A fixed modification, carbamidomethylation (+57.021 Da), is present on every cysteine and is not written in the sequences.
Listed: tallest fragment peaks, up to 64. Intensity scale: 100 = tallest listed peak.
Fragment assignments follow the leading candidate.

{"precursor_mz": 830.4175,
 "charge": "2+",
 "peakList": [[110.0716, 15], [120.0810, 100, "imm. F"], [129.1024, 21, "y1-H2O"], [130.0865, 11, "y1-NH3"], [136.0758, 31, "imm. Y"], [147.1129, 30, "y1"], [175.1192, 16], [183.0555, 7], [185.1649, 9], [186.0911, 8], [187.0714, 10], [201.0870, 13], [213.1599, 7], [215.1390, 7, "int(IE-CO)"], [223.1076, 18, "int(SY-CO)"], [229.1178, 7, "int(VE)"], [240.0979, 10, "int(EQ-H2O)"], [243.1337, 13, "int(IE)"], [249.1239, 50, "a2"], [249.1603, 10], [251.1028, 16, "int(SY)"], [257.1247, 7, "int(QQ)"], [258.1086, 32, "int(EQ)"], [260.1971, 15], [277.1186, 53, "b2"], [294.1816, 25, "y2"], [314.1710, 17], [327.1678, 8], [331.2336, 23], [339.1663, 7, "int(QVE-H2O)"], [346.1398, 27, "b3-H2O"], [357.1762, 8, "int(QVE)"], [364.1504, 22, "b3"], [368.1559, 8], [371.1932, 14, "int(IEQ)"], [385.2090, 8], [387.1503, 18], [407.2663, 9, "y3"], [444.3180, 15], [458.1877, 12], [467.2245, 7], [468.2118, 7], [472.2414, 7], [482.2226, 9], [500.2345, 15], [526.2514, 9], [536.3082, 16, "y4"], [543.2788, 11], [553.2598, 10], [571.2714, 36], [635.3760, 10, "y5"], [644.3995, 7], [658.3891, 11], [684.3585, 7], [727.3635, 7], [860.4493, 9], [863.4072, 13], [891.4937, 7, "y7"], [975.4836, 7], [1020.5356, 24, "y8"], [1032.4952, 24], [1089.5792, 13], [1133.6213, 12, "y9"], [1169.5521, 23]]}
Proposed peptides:
1. FESYIEQQVEIFK 99%
Modified residues: none
Molecular formula: C78H114N16O24
Precursor mass error: +0.8 ppm
Explained intensity: 57%
Cleavages seen: 10 of 12
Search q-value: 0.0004
Protein match: BRISC and BRCA1-A complex member 2 (LOC126911969, A0A2H1VI71)
Neutral mass: 1658.820 Da

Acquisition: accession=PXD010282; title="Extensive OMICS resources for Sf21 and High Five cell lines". Species listed for the study: Spodoptera frugiperda and Trichoplusia ni. Sample conditions: strain: Sf21; material: cells; extract: tryptic peptides, high pH reversed-phase prefractionated; method: MaxQuant Andromeda peak list, HCD FTMS. Enzyme: trypsin. Processing: isotope clusters collapsed and converted to charge 1; other peaks left as measured.